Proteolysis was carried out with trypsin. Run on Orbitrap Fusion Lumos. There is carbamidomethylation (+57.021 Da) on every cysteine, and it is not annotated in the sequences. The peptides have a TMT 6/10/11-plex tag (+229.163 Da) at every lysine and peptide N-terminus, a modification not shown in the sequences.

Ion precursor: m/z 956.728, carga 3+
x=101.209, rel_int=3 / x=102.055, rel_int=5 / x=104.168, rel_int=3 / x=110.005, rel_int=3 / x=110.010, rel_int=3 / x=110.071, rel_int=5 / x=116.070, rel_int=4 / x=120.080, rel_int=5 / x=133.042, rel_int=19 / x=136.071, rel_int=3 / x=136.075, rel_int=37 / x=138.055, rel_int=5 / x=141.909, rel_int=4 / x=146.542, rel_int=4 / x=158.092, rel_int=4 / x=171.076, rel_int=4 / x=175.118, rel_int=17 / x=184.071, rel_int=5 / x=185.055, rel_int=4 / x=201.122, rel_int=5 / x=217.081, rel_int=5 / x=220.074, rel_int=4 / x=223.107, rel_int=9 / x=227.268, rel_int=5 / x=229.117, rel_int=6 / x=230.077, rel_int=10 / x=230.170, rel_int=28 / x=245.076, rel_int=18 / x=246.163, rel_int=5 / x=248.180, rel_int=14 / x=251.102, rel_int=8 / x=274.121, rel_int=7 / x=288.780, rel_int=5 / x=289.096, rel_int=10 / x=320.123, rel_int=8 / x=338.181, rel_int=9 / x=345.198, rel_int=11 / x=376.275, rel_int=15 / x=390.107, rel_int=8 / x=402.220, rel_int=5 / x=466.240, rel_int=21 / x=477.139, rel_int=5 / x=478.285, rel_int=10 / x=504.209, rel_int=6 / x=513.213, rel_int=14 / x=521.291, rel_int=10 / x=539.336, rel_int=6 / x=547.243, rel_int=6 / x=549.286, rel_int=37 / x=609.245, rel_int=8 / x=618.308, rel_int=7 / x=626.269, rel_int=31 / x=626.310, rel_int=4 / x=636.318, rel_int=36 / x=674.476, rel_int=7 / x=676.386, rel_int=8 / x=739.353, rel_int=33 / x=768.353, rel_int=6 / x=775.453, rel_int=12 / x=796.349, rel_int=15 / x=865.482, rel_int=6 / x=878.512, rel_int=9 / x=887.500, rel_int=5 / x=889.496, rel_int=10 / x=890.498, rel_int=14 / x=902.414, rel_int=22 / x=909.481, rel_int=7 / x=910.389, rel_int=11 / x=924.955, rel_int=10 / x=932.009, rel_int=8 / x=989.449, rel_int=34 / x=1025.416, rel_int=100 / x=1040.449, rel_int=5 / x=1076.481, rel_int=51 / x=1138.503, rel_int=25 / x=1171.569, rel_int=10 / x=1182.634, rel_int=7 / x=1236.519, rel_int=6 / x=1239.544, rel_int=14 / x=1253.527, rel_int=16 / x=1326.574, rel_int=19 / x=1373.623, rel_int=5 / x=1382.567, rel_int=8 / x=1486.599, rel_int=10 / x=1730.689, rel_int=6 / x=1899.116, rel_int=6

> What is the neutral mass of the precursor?
Evaluating 3 × (m/z − 1.00728) gives 2867.162 Da.

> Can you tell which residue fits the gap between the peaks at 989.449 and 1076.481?
The distance between the peaks is 87.032, which fits the residue mass of serine (S), 87.032.

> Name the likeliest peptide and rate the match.
DGFSCNDIDECSYSSYLCQYR
Confidence: near certain, 99%

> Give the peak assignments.
102.055 = imm E, 120.080 = imm F, 133.042 = imm C(cam), 136.075 = imm Y, 158.092 = y1-NH3, 175.118 = y1, 201.122 = internal DI-CO, 217.081 = internal DE-CO, 223.107 = internal SY-CO, 229.117 = internal DI, 230.077 = internal ND, 230.170 = tag ion, 245.076 = internal DE, 251.102 = internal SY, 274.121 = internal LC, 289.096 = internal CQ, 338.181 = y2, 345.198 = b1, 390.107 = internal CND, 402.220 = b2, 466.240 = y3, 477.139 = internal SCND, 521.291 = a3, 549.286 = b3, 609.245 = y4-NH3, 618.308 = b4-H2O, 626.269 = y4, 636.318 = b4, 739.353 = y5, 768.353 = a5, 796.349 = b5, 902.414 = y6, 910.389 = b6, 989.449 = y7, 1025.416 = b7, 1076.481 = y8, 1138.503 = b8, 1239.544 = y9, 1253.527 = b9, 1326.574 = y10, 1382.567 = b10, 1486.599 = y11, 1730.689 = y13

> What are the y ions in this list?
y1, y2, y3, y4, y5, y6, y7, y8, y9, y10, y11 and y13.

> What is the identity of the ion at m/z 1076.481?
At m/z 1076.481 the ion is y8, which denotes the last 8 residues (SSYLCQYR), charge 1+.

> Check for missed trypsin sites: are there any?
No missed sites.

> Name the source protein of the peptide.
EGF-like domain-containing protein (EFEMP2, A0ABI7ZMI9), residues 336 to 356.